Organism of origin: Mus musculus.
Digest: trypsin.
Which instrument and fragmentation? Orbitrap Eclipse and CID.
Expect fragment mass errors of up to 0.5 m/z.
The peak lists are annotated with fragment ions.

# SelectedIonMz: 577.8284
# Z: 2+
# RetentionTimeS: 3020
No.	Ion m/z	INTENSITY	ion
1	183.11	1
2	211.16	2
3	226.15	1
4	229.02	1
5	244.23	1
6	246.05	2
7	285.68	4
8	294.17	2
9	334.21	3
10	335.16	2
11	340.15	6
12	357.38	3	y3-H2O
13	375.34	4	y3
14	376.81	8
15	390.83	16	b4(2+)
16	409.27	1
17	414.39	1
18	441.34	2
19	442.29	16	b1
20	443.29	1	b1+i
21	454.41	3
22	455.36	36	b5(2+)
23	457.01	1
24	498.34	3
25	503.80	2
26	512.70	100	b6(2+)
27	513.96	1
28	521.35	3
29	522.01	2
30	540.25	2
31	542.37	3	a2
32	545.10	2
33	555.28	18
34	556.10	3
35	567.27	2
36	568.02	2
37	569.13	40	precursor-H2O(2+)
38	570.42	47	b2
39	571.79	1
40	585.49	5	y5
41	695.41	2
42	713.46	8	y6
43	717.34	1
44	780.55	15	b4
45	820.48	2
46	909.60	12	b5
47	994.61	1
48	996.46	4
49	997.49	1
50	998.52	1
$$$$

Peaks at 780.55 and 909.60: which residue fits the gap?
The residue matching the gap of 129.05 is glutamate (E), residue mass 129.04.

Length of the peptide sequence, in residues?
It has 7 residues.

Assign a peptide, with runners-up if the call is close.
[+304.2071]-HQPIENL 0.95

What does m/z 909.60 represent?
m/z 909.60 = b5; the first 5 residues (HQPIE), charge 1+.

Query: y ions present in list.
y3, y5 and y6.

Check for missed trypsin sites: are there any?
Zero.